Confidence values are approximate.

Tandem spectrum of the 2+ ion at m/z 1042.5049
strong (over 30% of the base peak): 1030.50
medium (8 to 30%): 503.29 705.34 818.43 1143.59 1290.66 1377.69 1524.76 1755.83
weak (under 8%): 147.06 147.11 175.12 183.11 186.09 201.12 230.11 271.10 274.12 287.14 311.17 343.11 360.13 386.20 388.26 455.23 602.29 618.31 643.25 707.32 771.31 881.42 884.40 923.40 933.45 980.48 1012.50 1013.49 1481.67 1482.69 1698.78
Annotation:
147.11  y1
388.26  y3
503.29  y4
618.31  y5
705.34  y6
818.43  y7
933.45  y8
1030.50  y9
1143.59  y10
1290.66  y11
1377.69  y12
1524.76  y13
1755.83  y15
201.12  b2
386.20  b4
707.32  b6
1012.50  y9-H2O
183.11  b2-H2O
311.17  b3-H2O
923.40  b8-H2O
186.09  int QG
230.11  int TQ
287.14  int TQG
360.13  int QGC[Propionamide]
1013.49  y9-H2O iso1
Sequence: VTQGC[Propionamide]FSFLPDLSDDQIK (strong)
Theoretical neutral mass: 2082.9932 Da; Error: +1.0 ppm; Explained intensity: 82%; Cleavages seen: 15 of 17; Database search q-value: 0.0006; Source protein: Ribulose bisphosphate carboxylase small subunit (rbcS, P24395); Taxon: Ectocarpus siliculosus; Observed mass: 2082.995 Da

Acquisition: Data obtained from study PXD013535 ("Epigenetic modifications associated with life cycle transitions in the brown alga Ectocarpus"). The sample originates from Ectocarpus siliculosus. Peptides were generated by digestion with trypsin. These are HCD spectra acquired on Q Exactive HF-X.